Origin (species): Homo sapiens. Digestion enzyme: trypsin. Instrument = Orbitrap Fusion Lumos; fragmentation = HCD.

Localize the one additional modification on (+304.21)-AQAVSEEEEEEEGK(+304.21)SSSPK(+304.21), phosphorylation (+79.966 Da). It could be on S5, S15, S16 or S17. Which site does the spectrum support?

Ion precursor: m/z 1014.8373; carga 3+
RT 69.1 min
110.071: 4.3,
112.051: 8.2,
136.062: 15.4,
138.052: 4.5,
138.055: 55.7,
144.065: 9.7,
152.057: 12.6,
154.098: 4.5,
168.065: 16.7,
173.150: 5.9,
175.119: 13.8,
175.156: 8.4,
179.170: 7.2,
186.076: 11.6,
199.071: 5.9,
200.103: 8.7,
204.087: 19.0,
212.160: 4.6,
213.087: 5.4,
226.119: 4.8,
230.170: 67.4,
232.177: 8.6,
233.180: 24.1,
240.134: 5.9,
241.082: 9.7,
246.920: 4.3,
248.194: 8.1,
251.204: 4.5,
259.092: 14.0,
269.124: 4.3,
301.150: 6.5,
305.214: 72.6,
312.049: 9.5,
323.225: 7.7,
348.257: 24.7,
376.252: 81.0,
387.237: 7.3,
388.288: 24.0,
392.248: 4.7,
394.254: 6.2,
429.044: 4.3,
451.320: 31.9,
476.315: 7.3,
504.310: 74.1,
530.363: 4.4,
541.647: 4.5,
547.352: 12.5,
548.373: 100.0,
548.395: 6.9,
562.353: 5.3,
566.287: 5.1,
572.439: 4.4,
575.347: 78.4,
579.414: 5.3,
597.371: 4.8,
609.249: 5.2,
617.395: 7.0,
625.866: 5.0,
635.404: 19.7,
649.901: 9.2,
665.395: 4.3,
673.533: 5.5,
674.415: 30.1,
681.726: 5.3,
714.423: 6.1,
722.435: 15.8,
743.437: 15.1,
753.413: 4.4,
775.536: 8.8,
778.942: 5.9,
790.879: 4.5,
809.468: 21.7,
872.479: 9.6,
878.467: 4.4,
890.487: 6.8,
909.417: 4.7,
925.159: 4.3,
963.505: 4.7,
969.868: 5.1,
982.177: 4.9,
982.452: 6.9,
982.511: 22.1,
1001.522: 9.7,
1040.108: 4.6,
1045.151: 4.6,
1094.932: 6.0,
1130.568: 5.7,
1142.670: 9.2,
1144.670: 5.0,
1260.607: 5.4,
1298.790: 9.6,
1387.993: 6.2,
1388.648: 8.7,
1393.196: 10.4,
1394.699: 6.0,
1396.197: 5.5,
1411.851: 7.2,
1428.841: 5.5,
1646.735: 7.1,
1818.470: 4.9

The site turns out to be S5: (+304.21)-AQAVS(+79.97)EEEEEEEGK(+304.21)SSSPK(+304.21). Looking at y7²⁺ at 649.901, y5 at 809.468 and y7 at 1298.790, the match is with S5, not with S15. Fits S5, not S16: y4 at 722.435, y5 at 809.468 and y7 at 1298.790. The assignment to S5 agrees with y3 at 635.404, y4 at 722.435 and y5 at 809.468, while the assignment to S17 does not.

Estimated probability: 99%
Peak assignments:
  451.320 y1
  548.373 y2
  635.404 y3
  722.435 y4
  809.468 y5
  1298.790 y7
  649.901 y7²⁺
  714.423 y8²⁺
  778.942 y9²⁺
  376.252 b1
  504.310 b2
  575.347 b3
  674.415 b4
  530.363 y2-H2O
  617.395 y3-H2O
  963.505 y12-H2O²⁺
  743.437 b5-H3PO4
  872.479 b6-H3PO4
  1001.522 b7-H3PO4
  1130.568 b8-H3PO4
  1388.648 b10-H3PO4
  1646.735 b12-H3PO4
  348.257 a1
  476.315 a2
  547.352 a3
  982.177 precursor-H3PO4³⁺
  200.103 int QA
  241.082 int EE-H2O
  259.092 int EE
  305.214 tag ion